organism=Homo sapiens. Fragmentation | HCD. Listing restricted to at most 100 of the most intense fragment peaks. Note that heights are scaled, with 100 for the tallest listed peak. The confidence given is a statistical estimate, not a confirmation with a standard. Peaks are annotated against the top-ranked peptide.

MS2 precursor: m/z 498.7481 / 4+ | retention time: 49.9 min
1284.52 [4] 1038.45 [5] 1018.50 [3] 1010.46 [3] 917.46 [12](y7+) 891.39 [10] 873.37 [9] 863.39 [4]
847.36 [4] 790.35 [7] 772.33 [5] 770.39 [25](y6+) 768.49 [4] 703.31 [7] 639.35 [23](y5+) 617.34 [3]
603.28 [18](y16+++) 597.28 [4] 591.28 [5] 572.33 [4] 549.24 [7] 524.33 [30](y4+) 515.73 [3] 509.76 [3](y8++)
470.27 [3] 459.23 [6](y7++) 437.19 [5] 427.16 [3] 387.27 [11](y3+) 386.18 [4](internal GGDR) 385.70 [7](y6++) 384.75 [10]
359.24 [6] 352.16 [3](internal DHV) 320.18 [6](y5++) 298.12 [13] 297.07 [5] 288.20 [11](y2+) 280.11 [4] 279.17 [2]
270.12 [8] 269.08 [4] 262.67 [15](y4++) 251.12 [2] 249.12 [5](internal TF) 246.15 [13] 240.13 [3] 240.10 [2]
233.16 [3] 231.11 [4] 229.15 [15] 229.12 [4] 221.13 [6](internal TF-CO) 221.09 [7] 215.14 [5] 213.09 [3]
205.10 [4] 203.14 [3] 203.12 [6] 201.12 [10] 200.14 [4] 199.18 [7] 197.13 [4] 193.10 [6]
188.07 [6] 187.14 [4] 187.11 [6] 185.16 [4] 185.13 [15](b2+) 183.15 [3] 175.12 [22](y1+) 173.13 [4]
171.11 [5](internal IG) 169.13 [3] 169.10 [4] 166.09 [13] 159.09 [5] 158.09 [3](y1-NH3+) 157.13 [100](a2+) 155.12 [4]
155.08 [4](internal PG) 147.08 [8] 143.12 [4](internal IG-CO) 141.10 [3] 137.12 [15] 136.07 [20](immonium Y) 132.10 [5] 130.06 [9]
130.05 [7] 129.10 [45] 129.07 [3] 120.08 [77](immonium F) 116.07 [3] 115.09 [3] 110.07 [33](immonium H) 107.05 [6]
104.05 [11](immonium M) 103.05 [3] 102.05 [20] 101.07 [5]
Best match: AIGGDRYPGSTFMDHVLR [very high]
Mods: none; Calculated monoisotopic mass: 1990.9683 Da; Explained intensity: 52%; Cleavages seen: 9 of 17; Protein: ATP-citrate synthase (ACLY, P53396); Residues: 686-703; Taxon: Homo sapiens